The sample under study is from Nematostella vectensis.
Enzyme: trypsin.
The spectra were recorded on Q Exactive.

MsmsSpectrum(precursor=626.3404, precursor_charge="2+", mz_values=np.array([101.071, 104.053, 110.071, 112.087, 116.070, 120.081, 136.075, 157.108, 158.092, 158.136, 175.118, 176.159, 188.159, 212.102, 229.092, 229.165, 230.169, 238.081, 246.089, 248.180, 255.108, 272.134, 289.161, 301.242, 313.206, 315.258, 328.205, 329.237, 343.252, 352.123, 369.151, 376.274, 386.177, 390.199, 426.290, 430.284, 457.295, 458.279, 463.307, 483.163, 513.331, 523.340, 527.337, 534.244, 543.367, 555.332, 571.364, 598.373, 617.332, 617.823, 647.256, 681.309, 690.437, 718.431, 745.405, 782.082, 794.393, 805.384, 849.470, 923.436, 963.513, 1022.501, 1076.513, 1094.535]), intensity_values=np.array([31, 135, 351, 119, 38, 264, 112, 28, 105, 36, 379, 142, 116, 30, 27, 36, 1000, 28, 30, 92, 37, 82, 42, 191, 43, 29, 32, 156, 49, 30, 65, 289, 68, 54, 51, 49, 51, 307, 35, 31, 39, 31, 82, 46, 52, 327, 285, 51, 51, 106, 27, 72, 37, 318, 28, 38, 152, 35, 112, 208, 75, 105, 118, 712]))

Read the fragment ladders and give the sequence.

Precursor m/z 626.3404 at 2+ works out to 1250.666 Da neutral mass.

y series from the C-terminal end, starting value H2O + H+ (19.018):
y1 175.118: +156.100 = R
y2 289.161: +114.043 = N
y4 534.244: +245.083 = a gap that may be M + N (this step gives no order)
y5 681.309: +147.065 = F
y6 794.393: +113.084 = L/I
y7 923.436: +129.043 = E
Subtract the last y ion from the whole peptide (MH+): 328.24 = V with the terminal +229.16

The b series is read from the N-terminus and starts from a proton (1.007):
b1 329.237: +328.230 = V with the terminal +229.16
b2 458.279: +129.042 = E
b3 571.364: +113.085 = L/I
b4 718.431: +147.067 = F
b5 849.470: +131.039 = M
b6 963.513: +114.043 = N
Last b -> MH+ - H2O (whole peptide): 270.15 = a gap that may be N + R (this step gives no order)

We match the spectrum to [TMT6plex]-VEIFMNNR, calculated mass 1250.664 Da. Note that the steps do not separate L from I.

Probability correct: 99%
Marked peaks: immonium M = 104.05, immonium R-NH3 = 112.09, immonium F = 120.08, y1-H2O = 157.11, y1-NH3 = 158.09, y1 = 175.12, int. NN = 229.09, tag ion = 230.17, int. MN = 246.09, y2-NH3 = 272.13, y2 = 289.16, a1 = 301.24, b1 = 329.24, y3-NH3 = 386.18, int. EIF = 390.20, a2 = 430.28, b2 = 458.28, y4 = 534.24, a3 = 543.37, b3 = 571.36, p-H2O++ = 617.33, p-NH3++ = 617.82, y5 = 681.31, a4 = 690.44, b4 = 718.43, y6 = 794.39, b5 = 849.47, y7 = 923.44, b6 = 963.51